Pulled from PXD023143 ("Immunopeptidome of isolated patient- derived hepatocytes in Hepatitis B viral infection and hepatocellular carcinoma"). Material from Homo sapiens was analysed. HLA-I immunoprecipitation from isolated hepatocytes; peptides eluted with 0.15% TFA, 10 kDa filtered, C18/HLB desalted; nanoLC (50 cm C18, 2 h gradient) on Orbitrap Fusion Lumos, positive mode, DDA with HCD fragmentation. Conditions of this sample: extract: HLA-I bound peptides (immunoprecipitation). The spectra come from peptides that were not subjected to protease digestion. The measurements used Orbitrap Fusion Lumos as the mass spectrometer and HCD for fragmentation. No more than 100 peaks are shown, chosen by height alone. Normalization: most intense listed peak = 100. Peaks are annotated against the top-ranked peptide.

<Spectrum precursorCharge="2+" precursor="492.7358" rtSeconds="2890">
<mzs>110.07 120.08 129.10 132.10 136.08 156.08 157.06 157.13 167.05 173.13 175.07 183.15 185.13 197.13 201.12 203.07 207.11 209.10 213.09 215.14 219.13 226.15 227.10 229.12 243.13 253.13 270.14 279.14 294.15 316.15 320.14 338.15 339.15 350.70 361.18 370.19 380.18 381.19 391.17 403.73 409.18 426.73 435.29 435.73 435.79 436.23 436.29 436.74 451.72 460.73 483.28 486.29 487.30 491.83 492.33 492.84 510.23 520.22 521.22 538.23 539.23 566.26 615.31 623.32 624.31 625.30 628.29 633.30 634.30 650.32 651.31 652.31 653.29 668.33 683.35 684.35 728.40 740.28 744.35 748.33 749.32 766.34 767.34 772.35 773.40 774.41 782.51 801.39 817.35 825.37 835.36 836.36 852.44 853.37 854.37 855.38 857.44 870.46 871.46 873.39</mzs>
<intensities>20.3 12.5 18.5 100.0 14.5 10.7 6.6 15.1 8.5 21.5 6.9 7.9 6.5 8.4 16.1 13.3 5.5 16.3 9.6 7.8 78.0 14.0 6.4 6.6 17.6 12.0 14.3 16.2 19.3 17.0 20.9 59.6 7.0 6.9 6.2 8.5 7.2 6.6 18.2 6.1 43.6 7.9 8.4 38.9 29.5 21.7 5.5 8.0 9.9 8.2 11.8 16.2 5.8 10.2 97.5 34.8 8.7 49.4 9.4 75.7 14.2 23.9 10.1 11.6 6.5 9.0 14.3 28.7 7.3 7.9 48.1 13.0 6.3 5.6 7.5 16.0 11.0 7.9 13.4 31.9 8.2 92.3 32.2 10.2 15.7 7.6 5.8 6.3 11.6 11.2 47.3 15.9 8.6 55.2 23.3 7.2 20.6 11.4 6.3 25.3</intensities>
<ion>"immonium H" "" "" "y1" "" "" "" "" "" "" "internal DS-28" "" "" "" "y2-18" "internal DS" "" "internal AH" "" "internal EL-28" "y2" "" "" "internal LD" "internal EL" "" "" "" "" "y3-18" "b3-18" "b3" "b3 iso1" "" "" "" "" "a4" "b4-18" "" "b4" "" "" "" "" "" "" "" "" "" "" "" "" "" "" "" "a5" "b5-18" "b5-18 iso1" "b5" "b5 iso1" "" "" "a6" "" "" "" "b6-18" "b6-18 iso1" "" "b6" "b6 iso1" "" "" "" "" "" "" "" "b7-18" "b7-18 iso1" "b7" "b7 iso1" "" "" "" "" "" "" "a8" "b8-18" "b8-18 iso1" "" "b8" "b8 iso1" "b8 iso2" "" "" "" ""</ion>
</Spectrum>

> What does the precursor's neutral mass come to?
From (m/z − 1.00728) × 2 we get 983.457 Da.

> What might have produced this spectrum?
EAHAELDSL, probability 0.99